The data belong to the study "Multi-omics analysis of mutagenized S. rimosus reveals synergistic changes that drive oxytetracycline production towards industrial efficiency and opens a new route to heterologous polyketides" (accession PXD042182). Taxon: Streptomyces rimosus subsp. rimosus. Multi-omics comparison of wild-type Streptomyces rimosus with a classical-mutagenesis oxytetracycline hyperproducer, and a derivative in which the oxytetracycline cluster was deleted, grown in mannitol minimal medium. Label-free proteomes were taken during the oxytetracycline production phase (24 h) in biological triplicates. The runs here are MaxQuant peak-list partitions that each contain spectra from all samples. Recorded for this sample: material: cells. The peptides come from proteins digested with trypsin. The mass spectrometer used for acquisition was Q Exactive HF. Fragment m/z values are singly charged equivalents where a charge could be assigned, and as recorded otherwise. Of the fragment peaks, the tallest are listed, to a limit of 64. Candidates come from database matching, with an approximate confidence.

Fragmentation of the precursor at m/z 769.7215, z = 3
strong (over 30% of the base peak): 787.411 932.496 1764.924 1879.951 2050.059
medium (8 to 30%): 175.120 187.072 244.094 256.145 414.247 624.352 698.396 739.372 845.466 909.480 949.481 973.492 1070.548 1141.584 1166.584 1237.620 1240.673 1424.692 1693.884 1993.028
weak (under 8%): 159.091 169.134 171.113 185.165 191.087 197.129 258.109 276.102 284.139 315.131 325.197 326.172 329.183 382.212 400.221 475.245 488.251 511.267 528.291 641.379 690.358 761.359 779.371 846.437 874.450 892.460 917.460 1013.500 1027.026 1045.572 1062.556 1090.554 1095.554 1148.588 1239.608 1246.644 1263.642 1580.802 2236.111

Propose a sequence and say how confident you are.
  AGEGLDALRPADAPWPARPFEA (99%)

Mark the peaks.
imm. W 159.091, internal-GL 171.113, internal-GE 187.072, internal-GEG 244.094, internal-PW-CO 256.145, b(3) 258.109, internal-PW 284.139, b(4) 315.131, internal-RPA 325.197, y(6) 690.358, y(7) 787.411, y(16)-NH3^2 874.450, y(8) 973.492, y(9) 1070.548, y(10) 1141.584, b(12) 1166.584, b(13) 1237.620, y(13) 1424.692, y(14) 1580.802, y(15) 1693.884, y(16) 1764.924, y(17) 1879.951, y(18) 1993.028, y(19) 2050.059, y(21) 2236.111